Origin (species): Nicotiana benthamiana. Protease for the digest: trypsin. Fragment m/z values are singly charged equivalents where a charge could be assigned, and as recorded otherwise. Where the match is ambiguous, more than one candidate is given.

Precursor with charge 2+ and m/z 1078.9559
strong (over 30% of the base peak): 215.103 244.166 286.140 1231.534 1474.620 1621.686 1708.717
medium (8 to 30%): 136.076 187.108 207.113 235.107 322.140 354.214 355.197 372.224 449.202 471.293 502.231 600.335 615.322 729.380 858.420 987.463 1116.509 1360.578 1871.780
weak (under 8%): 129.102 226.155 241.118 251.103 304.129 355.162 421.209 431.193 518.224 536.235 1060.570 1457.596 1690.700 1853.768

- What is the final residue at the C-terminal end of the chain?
  It is lysine (K).

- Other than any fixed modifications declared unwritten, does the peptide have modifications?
  No, none.

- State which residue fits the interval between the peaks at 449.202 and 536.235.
  A gap of 87.033 fits serine (S), residue mass 87.032.

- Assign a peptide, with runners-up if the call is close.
    DVAYSFNEDEEEEEVQPK - very high

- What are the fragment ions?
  {"286.140": "b3", "1708.717": "y14", "244.166": "y2", "215.103": "b2", "1474.620": "y12", "1231.534": "y10", "1621.686": "y13", "187.108": "a2", "1360.578": "y11", "372.224": "y3", "1116.509": "y9", "987.463": "y8", "136.076": "imm. Y", "355.197": "y3-NH3", "600.335": "y5", "354.214": "y3-H2O", "1871.780": "y15", "235.107": "internal-AY", "858.420": "y7", "449.202": "b4", "207.113": "internal-AY-CO", "471.293": "y4", "729.380": "y6", "322.140": "internal-AYS", "421.209": "a4", "518.224": "b5-H2O", "251.103": "internal-YS", "536.235": "b5", "1690.700": "y14-H2O", "1853.768": "y15-H2O", "1457.596": "y12-NH3", "304.129": "internal-AYS-H2O", "129.102": "y1-H2O", "431.193": "b4-H2O", "226.155": "y2-H2O"}

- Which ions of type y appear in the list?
  y2, y3, y4, y5, y6, y7, y8, y9, y10, y11, y12, y13, y14 and y15.

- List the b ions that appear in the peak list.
  b2, b3, b4 and b5.